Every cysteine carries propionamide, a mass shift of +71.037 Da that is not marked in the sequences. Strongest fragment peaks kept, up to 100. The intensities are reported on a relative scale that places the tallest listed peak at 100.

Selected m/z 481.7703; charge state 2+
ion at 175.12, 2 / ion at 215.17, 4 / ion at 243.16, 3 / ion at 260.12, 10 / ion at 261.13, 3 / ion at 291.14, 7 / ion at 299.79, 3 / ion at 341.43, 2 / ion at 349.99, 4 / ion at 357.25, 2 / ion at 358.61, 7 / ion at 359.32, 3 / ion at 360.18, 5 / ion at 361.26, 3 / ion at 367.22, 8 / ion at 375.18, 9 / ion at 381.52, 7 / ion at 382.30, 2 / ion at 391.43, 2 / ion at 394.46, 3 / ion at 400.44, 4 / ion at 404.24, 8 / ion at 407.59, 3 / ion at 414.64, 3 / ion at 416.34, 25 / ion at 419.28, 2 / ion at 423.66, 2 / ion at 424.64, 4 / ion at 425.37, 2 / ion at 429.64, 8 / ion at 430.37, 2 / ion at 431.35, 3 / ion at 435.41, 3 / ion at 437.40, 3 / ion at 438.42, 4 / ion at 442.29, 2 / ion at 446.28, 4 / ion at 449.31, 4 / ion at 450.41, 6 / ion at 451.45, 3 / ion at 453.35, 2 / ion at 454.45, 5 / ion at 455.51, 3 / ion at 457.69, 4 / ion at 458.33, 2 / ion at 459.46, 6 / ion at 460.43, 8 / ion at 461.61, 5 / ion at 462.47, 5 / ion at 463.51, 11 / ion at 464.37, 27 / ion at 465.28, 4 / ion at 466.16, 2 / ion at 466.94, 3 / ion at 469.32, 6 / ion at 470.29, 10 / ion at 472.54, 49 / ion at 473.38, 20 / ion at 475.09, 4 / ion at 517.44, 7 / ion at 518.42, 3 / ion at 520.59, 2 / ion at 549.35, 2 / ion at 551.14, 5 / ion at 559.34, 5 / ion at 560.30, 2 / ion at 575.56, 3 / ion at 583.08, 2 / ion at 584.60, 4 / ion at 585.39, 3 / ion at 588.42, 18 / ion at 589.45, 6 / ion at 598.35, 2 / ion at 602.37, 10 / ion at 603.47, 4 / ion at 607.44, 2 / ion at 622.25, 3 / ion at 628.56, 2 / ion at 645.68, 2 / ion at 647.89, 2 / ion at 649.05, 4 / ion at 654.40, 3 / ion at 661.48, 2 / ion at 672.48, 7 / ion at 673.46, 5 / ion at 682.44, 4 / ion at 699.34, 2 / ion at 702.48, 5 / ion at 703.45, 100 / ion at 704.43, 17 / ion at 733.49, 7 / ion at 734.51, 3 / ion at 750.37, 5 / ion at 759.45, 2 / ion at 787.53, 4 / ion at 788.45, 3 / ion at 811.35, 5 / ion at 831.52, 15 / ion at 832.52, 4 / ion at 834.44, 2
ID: MKDALLSGK
Chance of being right: 99%
PTMs: none; Chemical formula: C41H75N11O13S; Monoisotopic mass: 961.5267 Da; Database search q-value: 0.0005; Measured neutral mass: 961.526 Da; Stretches of unproven order: G8-K9
Peak labels: 291.14 = y3, 404.24 = y4, 517.44 = y5, 588.42 = y6, 703.45 = y7, 831.52 = y8, 416.34 = y8++, 260.12 = b2, 375.18 = b3, 446.28 = b4, 559.34 = b5, 672.48 = b6, 759.45 = b7, 243.16 = b2-NH3, 357.25 = b3-H2O, 654.40 = b6-H2O, 472.54 = precursor-H2O++, 589.45 = y6 isotope, 704.43 = y7 isotope, 832.52 = y8 isotope

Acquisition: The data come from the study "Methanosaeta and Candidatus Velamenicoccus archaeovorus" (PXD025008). Experimental condition: run type: fraction series; organism: Methanosaeta and Candidatus Velamenicoccus archaeovorus (enrichment culture); material: cells; medium: methanogenic medium with limonene as carbon source; fraction: gel slice 10. Peptides were generated by digestion with trypsin. The mass spectrometer used was LTQ Orbitrap Velos, with CID as the fragmentation method. MS2 resolution: low (0.5 m/z tolerance).